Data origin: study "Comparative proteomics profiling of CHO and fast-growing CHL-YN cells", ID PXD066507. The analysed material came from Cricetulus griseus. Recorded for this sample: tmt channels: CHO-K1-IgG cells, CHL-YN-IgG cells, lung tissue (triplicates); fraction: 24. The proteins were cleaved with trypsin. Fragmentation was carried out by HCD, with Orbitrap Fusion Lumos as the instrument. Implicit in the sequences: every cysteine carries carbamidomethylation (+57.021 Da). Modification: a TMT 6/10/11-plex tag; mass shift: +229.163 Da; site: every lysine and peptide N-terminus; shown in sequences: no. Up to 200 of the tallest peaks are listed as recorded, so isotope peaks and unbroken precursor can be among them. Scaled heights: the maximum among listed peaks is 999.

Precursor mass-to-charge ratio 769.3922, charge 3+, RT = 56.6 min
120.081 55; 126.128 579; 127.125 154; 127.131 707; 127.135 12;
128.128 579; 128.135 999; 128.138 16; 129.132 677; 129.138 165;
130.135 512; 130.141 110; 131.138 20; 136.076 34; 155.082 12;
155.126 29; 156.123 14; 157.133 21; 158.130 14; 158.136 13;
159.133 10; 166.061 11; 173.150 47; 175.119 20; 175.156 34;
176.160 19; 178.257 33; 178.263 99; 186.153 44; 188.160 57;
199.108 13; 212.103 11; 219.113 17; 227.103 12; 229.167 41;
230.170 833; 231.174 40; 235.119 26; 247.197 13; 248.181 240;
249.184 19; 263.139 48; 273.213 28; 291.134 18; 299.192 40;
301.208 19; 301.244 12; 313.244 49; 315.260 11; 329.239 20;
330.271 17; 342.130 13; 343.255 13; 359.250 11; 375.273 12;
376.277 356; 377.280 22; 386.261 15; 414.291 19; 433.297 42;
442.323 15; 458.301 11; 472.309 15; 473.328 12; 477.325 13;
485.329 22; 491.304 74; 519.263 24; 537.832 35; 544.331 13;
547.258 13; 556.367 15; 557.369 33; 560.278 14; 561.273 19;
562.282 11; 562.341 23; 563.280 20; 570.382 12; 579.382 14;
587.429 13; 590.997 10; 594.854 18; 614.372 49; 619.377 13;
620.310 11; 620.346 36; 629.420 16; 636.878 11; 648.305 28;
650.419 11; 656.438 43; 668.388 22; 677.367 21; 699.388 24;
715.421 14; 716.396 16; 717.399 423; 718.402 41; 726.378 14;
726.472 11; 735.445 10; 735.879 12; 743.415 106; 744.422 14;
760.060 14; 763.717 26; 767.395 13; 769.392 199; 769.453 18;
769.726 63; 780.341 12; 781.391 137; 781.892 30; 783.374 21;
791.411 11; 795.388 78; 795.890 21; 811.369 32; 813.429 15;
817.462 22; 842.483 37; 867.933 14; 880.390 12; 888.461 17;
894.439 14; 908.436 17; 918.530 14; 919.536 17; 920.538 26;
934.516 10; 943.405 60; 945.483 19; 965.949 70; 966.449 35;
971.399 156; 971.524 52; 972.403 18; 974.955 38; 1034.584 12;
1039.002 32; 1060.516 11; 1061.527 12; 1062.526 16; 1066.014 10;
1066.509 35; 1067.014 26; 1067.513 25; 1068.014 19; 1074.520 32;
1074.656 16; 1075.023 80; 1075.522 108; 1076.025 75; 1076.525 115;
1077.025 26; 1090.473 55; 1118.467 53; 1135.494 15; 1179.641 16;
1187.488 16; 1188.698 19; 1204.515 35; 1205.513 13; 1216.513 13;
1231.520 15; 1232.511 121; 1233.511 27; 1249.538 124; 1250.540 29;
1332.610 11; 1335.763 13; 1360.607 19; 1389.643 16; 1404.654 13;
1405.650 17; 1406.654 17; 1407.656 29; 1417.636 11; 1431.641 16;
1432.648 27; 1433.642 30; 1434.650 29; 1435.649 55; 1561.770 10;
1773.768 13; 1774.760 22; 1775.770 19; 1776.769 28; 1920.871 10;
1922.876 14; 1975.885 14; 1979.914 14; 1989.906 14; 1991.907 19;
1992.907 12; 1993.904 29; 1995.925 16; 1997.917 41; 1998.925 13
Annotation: 120.081: imm F, 126.128: reporter, 127.125: reporter, 127.131: reporter, 127.135: reporter, 128.128: reporter, 128.135: reporter, 128.138: reporter, 129.132: reporter, 129.138: reporter, 130.135: reporter, 130.141: reporter, 131.138: reporter, 230.170: whole tag, 231.174: whole tag 13C, 273.213: a1, 301.208: b1, 359.250: y1-NH3, 376.277: y1, 377.280: y1 13C, 414.291: b2, 433.297: y2, 485.329: b3, 544.331: y3-H2O, 562.341: y3, 614.372: b4, 677.367: y4, 715.421: a5, 743.415: b5, 744.422: b5 13C, 763.717: prec-NH3+++, 769.392: prec+++, 769.726: prec+++ 13C, 791.411: y5, 842.483: b6, 888.461: y6, 945.483: y7, 971.524: b7, 1060.516: y8, 1061.527: y8 13C, 1062.526: y8 13C2
Likeliest peptide: ALAEEVEFQDGPNDEGK
Confidence: very high, 99%
PTMs: only the fixed ones
Chemical formula: C94[13C]8H158N22[15N]2O36
Error: +2.9 ppm
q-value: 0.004
Residues the ladder does not order: F8-Q9